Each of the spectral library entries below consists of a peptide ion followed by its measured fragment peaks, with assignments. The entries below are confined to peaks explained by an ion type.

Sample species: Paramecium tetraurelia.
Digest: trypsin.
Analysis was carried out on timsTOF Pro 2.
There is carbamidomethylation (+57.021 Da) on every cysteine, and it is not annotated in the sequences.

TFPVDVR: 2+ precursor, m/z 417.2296
120.0808 15 immonium F
169.1331 8 int PV-CO
175.1186 4 y1+
197.1285 4 int PV
221.1279 65 a2+
249.1235 5 b2+
274.1867 35 y2+
312.1551 4 int PVD
389.2130 10 y3+
488.2838 9 y4+
585.3340 100 y5+
Conf.: 98%

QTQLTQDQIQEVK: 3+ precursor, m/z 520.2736
129.1022 31 y1-H2O+
147.1125 63 y1+
212.1019 29 b2-H2O+
240.0961 23 int QE-H2O
242.1482 18 int QL
244.0923 39 int QD
246.1801 44 y2+
258.1077 25 int QE
340.1614 31 b3-H2O+
341.1448 36 b3-NH3+
345.1376 8 int TQD
357.1746 17 int DQI
357.2127 30 y3-H2O+
371.1904 24 int IQE
375.2223 22 y3+
443.2602 8 a4+
453.2440 35 b4-H2O+
454.2317 27 b4-NH3+
471.2570 39 b4+
485.2683 25 y4-H2O+
486.2531 52 y4-NH3+
503.2808 76 y4+
554.2905 25 b5-H2O+
555.2805 19 b5-NH3+
572.3010 11 b5+
616.3662 100 y5+
682.3480 18 b6-H2O+
727.3969 56 y6-NH3+
744.4242 33 y6+
797.3762 10 b7-H2O+
859.4478 79 y7+
925.4268 26 b8-H2O+
970.4797 11 y8-NH3+
Conf.: 99%

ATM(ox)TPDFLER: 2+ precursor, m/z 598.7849
84.0447 9 immonium E-H2O
86.0966 63 immonium L/I
120.0802 12 immonium F
173.0909 8 b2+
175.1185 12 y1+
249.0888 8 int TM(ox)
564.3152 15 y4+
776.3915 100 y6+
877.4314 19 y7+
Conf.: 99%

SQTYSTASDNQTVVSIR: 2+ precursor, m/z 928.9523
216.0971 16 b2+
299.1339 22 b3-H2O+
317.1439 24 b3+
375.2345 33 y3+
462.1913 15 b4-H2O+
474.3037 16 y4+
1031.5322 23 y9+
1118.5741 95 y10+
1189.6251 74 y11+
1290.6780 30 y12+
1377.6926 100 y13+
Conf.: 99%